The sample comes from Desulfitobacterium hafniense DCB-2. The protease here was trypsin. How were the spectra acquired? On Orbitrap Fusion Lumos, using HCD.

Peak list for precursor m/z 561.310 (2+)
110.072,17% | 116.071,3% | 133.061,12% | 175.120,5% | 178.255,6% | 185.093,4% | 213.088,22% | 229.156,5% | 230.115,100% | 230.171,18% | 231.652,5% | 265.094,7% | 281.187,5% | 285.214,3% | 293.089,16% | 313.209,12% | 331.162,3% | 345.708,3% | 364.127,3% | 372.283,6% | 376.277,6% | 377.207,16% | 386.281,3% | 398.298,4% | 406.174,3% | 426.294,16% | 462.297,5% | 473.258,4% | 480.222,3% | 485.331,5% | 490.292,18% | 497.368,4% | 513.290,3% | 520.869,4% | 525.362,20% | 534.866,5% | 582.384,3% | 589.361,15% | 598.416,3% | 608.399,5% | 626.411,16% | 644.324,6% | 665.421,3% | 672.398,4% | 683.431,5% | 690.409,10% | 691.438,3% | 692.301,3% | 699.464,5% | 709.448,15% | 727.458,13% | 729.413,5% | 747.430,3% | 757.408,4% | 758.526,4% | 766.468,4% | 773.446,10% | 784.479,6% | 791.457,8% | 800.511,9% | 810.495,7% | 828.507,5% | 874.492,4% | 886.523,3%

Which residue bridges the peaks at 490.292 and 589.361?
A residue mass of 99.068, that of valine (V), matches the observed gap of 99.069.

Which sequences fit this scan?
[+229.1629]-M[+15.9949]IVTTTPN - 0.99

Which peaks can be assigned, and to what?
133.061 y1, 230.115 y2, 331.162 y3, 377.207 b1, 490.292 b2, 589.361 b3, 690.409 b4, 791.457 b5, 213.088 y2-17, 426.294 b2-64, 525.362 b3-64, 626.411 b4-64, 672.398 b4-18, 727.458 b5-64, 773.446 b5-18, 828.507 b6-64, 874.492 b6-18, 462.297 a2, 230.171 whole tag